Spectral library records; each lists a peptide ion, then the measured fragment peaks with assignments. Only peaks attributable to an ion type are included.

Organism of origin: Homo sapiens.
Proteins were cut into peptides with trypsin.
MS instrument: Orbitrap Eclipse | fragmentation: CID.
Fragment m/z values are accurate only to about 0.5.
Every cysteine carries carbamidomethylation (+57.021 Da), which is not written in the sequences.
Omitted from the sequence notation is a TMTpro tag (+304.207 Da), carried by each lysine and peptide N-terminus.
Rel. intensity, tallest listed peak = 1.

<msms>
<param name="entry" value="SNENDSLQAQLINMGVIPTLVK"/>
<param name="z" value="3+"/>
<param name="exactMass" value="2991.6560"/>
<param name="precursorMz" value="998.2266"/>
<mz_array>451.3 550.4 753.0 809.7 861.6 862.6 864.5 865.5 932.2 960.7 974.7 975.7 1010.2 1056.2 1064.7 1066.8 1073.7 1130.7 1131.7 1192.6 1213.3 1263.5 1271.9 1391.6 1504.8 1617.9 1618.9</mz_array>
<intensity_array>0.122 0.121 0.258 0.212 1.000 0.368 0.073 0.537 0.766 0.243 0.285 0.108 0.422 0.235 0.088 0.612 0.073 0.146 0.077 0.056 0.155 0.099 0.095 0.075 0.052 0.124 0.075</intensity_array>
<ann>"y1+" "y2+" "b11++" "b12++" "y5+" "y5+ isotope" "b5+" "y13++" "b14++" "b15++" "y6+" "y6+ isotope" "b16++" "y17-H2O++" "b7+" "b17++" "y7+" "y8+" "y8+ isotope" "b8+" "b20-H2O++" "b9+" "b21++" "b10+" "b11+" "b12+" "b12+ isotope"</ann>
</msms>
Confidence: near certain

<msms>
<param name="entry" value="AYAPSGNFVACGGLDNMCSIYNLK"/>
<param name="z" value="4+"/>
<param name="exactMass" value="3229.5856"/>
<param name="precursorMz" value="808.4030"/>
<mz_array>421.3 451.3 452.3 539.3 556.9 564.4 606.4 610.4 611.3 641.9 661.5 678.4 724.1 779.0 781.5 824.5 835.6 841.4 842.5 866.6 895.1 965.5 975.1 1010.6 1015.7 1060.1 1095.6 1112.5 1186.7 1211.6 1212.5 1282.6</mz_array>
<intensity_array>0.088 0.660 0.115 0.124 1.000 0.250 0.569 0.594 0.175 0.438 0.071 0.238 0.131 0.297 0.337 0.115 0.270 0.213 0.072 0.309 0.463 0.122 0.538 0.875 0.176 0.329 0.094 0.132 0.172 0.153 0.084 0.095</intensity_array>
<ann>"y4++" "y1+" "y1+ isotope" "b2+" "b8++" "y2+" "b9++" "b3+" "b3+ isotope" "b10++" "y3-NH3+" "y3+" "y9++" "b13++" "y10++" "y4-NH3+" "b14++" "y4+" "y4+ isotope" "y12++" "y13++" "b7+" "y14++" "y15++" "b17++" "y16++" "b18++" "b8+" "b20-H2O++" "b9+" "b9+ isotope" "b10+"</ann>
</msms>
Confidence: near certain